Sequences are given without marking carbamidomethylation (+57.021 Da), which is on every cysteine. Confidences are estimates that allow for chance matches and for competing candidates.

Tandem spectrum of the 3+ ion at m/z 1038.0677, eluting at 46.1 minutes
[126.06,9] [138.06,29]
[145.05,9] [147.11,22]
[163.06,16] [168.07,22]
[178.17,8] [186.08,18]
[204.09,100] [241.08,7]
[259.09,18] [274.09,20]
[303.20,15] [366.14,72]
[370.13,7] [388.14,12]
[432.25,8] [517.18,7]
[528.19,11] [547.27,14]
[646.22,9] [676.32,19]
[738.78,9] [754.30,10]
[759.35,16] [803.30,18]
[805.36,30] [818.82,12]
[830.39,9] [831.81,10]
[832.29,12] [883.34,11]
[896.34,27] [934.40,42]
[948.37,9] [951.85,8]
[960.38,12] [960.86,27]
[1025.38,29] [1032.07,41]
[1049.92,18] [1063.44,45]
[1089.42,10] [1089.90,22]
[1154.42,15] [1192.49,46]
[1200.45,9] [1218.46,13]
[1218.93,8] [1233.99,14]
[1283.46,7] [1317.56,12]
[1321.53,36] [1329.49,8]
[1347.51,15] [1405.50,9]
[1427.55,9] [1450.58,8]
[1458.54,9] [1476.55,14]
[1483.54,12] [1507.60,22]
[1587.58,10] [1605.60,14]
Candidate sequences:
- EEEEEGEKEEEEEGQ[Deamidated]EEEEEEDEGVK (99%)
Formula: C122H182N28O67 | Bond coverage: 22 of 25 | Organism: Mus musculus | Residues the ladder does not order: G6-E7, G24-V25
Annotated peaks:
1192.49,y10
1063.44,y9
934.40,y8
1032.07,precursor-H2O+++
1321.53,y11
805.36,y7
1025.38,b17++
960.86,b16++
896.34,b15++
1507.60,y13
147.11,y1
1089.90,b18++
676.32,y6
803.30,b13++
259.09,b2
1154.42,b19++
1347.51,b11
303.20,y3
1605.60,b13
1476.55,b12
1233.99,y21++
547.27,y5
1218.46,b10
832.29,b7
818.82,y14++
960.38,b8
388.14,b3
1483.54,b25++
883.34,y15++
1089.42,b9
1587.58,b13-H2O
754.30,y13++
831.81,b14++
738.78,b12++
1200.45,b10-H2O
1405.50,b23++
646.22,b5
1427.55,y24++
1458.54,b12-H2O
432.25,y4
1329.49,b11-H2O
951.85,b16-H2O++
1450.58,y12
1283.46,b21++
370.13,b3-H2O
517.18,b4
241.08,b2-H2O

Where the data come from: The study develops StrucGP, an algorithm for interpreting site-specific N-glycan structures on intact glycopeptides from tandem mass spectra. Intact glycopeptides from mouse brain, Drosophila cells and a mixture of four standard glycoproteins were analysed, using different combinations of desalting and enrichment columns and exoglycosidase digestions (sialidase, fucosidase, hexosaminidase, galactosidase) to validate the structure assignments. Conditions of this sample: organism: Mus musculus; material: brain; treatment: untreated; extract: MAX glycopeptide enrichment. Protein digestion was performed with trypsin. MS instrument: Orbitrap Fusion Lumos | fragmentation: HCD.